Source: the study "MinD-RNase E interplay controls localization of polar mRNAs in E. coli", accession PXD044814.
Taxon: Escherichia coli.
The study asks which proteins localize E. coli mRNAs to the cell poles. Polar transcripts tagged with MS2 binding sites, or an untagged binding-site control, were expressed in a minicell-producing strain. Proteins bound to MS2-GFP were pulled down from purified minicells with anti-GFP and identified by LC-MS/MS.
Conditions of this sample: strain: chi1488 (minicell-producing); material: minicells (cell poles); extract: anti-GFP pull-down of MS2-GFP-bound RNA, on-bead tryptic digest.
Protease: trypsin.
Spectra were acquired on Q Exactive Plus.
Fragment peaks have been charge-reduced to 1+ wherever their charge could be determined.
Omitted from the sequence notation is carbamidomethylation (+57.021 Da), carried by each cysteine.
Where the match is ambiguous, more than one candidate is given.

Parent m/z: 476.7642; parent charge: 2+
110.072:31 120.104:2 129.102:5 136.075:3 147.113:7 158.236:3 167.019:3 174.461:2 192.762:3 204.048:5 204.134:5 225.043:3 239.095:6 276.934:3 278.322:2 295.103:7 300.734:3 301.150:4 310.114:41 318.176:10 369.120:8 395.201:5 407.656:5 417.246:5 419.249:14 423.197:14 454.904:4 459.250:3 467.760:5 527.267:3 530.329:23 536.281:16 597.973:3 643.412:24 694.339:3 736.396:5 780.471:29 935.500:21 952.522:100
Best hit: DGHLIVNGK (99%)
Mass error: +0.1 ppm
Intensity explained: 77%
Source protein: Glyceraldehyde-3-phosphate dehydrogenase A (gapA, P0A9B4)
Residues: 62-70
Taxon: Escherichia coli
Neutral mass: 951.514 Da
Residues whose order the peaks leave open: none
Peaks accounted for:
- y1, 147.113
- y2, 204.134
- y3, 318.176
- y4, 417.246
- y5, 530.329
- y6, 643.412
- y7, 780.471
- y8^2, 419.249
- b3, 310.114
- b4, 423.197
- b5, 536.281
- y1-H2O, 129.102
- y3-NH3, 301.150
- b8-NH3^2, 395.201
- precursor-H2O^2, 467.760
- precursor, 952.522
- imm(H), 110.072